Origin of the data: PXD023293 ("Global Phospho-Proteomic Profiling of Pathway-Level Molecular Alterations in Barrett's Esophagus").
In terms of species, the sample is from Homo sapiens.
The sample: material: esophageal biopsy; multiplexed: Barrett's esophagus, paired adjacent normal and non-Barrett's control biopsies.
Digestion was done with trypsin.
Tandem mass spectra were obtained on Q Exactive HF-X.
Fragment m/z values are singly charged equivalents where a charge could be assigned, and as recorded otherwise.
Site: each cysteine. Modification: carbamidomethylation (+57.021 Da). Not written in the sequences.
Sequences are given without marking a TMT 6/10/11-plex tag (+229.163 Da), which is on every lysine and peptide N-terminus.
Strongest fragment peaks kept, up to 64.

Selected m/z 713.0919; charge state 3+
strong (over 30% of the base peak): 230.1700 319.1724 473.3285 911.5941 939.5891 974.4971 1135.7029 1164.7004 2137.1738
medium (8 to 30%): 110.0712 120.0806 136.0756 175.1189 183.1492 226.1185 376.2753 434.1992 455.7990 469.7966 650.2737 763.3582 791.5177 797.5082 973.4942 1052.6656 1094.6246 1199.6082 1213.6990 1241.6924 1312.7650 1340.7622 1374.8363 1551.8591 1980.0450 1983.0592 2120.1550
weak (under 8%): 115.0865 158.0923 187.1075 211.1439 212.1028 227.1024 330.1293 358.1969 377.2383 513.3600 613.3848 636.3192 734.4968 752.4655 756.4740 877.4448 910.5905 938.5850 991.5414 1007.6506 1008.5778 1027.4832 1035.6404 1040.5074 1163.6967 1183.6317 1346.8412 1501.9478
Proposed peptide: SFGDTKFVPNLPK (strong)
Mods: only the fixed ones; Calculated mass: 2136.2552 Da; Mass error: -0.6 ppm; Intensity explained: 22%; Backbone bonds with an ion: 7 of 12; Protein: Dipeptidyl peptidase 3 (DPP3, Q9NY33); Residues the ladder does not order: S1-D4, T5-K6, P9-N10
Fragment ions: {"tag ion": 230.17, "y2": 473.33, "b7": 1241.69, "y5": 797.51, "b8": 1340.76, "y1": 376.28, "a7": 1213.70, "a8": 1312.77, "imm F": 120.08, "b6": 1094.62, "b10": 1551.86, "y9": 1501.95, "b4": 636.32}